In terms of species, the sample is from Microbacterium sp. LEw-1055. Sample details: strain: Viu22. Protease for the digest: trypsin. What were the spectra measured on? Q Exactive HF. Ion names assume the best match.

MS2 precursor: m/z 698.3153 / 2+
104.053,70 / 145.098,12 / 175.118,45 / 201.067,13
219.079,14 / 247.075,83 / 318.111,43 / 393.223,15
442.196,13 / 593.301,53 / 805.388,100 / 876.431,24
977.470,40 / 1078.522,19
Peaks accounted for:
y1	175.118
y3	393.223
y5	593.301
y7	805.388
y8	876.431
y9	977.470
y10	1078.522
b2	247.075
b3	318.111
a2	219.079
immonium M	104.053
Assignment: MDATTAPDAEFAR [secure]
Molecular formula: C58H90N16O22S
Error: +1.7 ppm
Bond coverage: 8 of 12
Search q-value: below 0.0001
Neutral mass: 1394.616 Da